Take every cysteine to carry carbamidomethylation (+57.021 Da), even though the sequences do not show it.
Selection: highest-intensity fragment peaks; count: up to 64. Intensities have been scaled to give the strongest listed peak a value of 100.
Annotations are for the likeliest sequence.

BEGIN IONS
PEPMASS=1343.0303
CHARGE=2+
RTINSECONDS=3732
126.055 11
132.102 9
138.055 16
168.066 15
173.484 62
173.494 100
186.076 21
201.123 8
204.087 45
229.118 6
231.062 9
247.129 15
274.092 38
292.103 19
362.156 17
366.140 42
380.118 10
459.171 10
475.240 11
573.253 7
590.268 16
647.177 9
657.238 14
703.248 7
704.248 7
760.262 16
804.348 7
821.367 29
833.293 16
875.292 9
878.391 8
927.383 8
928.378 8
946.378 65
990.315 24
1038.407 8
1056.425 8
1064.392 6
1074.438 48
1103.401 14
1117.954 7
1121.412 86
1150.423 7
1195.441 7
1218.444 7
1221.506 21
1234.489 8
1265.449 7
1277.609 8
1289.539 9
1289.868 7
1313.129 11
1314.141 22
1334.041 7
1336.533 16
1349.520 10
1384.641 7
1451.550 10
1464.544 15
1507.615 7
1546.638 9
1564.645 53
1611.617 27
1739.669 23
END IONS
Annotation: y1 (132.102), y2-H2O (229.118), int DD (231.062), y2 (247.129), y3 (362.156), int DIDD (459.171), y4 (475.240), y5 (590.268), b7 (704.248), b8 (833.293), b9 (946.378), b10-H2O (1056.425), y9 (1064.392), b10 (1074.438), y10-H2O (1103.401), y10 (1121.412), b11 (1221.506), y11 (1234.489), b12 (1336.533), y12 (1349.520), b13 (1451.550), y13 (1464.544), b14-H2O (1546.638), b14 (1564.645), y14 (1611.617), y15 (1739.669)
Peptide: FGPGDDDEIQFDDIGDDDEDIDDI
Confidence in the match: 0.99
Close rivals: n/a
Precursor mass error: +1.9 ppm; Share of listed intensity explained: 45%; Bond coverage: 14 of 23; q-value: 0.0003; Precursor neutral mass: 2684.046 Da; Peptide ends: one end was not made by the enzyme

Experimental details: The sample under study is from Homo sapiens. Experimental condition: strain: SH-SY5Y; material: conditioned culture medium (secretome); genotype: wild type; medium: serum-free RPMI. Cleaved with trypsin. Tandem mass spectra were obtained on Orbitrap Fusion by means of HCD fragmentation.